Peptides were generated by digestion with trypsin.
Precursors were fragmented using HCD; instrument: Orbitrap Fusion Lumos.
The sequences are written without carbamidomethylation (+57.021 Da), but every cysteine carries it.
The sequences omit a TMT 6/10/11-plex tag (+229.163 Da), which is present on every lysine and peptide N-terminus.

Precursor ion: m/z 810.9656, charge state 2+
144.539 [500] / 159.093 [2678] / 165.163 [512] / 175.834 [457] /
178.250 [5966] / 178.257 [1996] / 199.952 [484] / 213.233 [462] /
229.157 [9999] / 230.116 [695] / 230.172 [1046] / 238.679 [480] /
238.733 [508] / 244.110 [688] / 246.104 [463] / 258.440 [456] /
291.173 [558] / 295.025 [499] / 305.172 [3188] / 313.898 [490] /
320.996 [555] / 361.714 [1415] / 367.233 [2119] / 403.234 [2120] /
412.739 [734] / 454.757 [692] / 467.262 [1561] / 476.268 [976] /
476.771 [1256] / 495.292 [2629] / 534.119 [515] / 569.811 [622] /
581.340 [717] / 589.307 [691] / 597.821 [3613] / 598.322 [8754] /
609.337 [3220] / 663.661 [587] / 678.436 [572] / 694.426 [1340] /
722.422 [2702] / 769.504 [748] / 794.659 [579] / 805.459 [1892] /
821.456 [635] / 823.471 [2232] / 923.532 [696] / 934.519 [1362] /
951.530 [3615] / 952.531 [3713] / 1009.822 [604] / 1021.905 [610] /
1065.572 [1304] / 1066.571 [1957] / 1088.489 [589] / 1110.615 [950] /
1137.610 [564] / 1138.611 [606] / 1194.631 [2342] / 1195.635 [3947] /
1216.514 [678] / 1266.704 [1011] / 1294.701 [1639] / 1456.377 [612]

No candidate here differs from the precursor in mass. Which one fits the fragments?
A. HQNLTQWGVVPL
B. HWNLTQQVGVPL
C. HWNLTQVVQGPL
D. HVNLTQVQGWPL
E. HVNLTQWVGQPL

HQNLTQWGVVPL, labeled A.

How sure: 99%
Annotation: {"229.157": "y2", "952.531": "b6 iso1", "951.530": "b6", "597.821": "b8^2", "609.337": "b3", "722.422": "b4", "159.093": "immonium W", "495.292": "b2", "1194.631": "b8", "823.471": "b5", "367.233": "b1", "805.459": "b5-H2O", "467.262": "b6-H2O^2", "694.426": "a4", "230.172": "tag ion", "476.268": "b6^2", "581.340": "a3", "923.532": "a6", "230.116": "int TQ", "589.307": "b8-NH3^2", "244.110": "int WG", "1138.611": "b7 iso1", "1137.610": "b7"}